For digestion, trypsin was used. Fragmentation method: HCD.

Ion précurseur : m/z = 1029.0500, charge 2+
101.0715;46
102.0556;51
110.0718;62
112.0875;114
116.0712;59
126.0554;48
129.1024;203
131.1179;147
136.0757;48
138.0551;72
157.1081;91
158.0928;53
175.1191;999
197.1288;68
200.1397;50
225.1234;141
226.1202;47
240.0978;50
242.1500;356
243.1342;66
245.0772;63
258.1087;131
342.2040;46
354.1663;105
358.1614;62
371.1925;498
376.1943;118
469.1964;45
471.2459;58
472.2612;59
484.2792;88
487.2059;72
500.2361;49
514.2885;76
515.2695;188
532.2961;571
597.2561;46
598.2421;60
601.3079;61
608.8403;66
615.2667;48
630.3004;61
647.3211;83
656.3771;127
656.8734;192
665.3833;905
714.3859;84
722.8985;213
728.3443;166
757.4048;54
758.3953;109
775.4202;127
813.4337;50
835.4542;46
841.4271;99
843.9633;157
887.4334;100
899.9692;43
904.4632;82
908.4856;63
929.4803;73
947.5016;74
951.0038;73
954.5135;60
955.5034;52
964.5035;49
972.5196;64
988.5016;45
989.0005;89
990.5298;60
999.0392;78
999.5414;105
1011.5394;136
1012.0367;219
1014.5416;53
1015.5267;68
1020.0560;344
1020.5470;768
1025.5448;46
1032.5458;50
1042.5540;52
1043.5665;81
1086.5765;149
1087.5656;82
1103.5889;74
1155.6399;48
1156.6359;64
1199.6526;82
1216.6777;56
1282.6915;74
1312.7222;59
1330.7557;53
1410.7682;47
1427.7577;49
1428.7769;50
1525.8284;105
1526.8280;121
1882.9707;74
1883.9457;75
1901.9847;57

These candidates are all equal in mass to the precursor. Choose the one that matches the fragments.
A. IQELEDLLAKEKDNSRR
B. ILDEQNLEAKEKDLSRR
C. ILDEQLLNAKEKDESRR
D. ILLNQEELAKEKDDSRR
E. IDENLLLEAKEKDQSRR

Answer: A
Matches among the b and y ions: 25 for A, 5 for B, 5 for C, 3 for D and 5 for E.

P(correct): 0.99
Fragment assignments: imm(Q) = 101.0715, imm(E) = 102.0556, imm(R-NH3) = 112.0875, y1-H2O = 157.1081, y1-NH3 = 158.0928, y1 = 175.1191, internal AK = 200.1397, b2-NH3 = 225.1234, internal QE-H2O = 240.0978, b2 = 242.1500, internal EL = 243.1342, internal ED = 245.0772, internal QE = 258.1087, internal DLL = 342.2040, b3-NH3 = 354.1663, internal LED = 358.1614, b3 = 371.1925, internal LEDL = 471.2459, b4 = 484.2792, internal ELED = 487.2059, internal QELE = 500.2361, y4-H2O = 514.2885, y4-NH3 = 515.2695, y4 = 532.2961, y10(2+) = 608.8403, y5-NH3 = 630.3004, y5 = 647.3211, y11-H2O(2+) = 656.3771, y11-NH3(2+) = 656.8734, y11(2+) = 665.3833, y12-NH3(2+) = 714.3859, y12(2+) = 722.8985, b6 = 728.3443, y6-H2O = 757.4048, y6-NH3 = 758.3953, y6 = 775.4202, a7 = 813.4337, y14-NH3(2+) = 835.4542, b7 = 841.4271, y14(2+) = 843.9633, y7-NH3 = 887.4334, y15-NH3(2+) = 899.9692, y7 = 904.4632, y15(2+) = 908.4856, b8 = 954.5135, y16(2+) = 972.5196, y8-H2O = 1014.5416, y8-NH3 = 1015.5267, prec-H2O(2+) = 1020.0560, prec-NH3(2+) = 1020.5470, b9 = 1025.5448, y8 = 1032.5458, y9-NH3 = 1086.5765, y9 = 1103.5889, y10-NH3 = 1199.6526, y10 = 1216.6777, b11 = 1282.6915, y11-NH3 = 1312.7222, b12 = 1410.7682, y12-NH3 = 1427.7577, b13 = 1525.8284, b13 isotope = 1526.8280, b16 = 1882.9707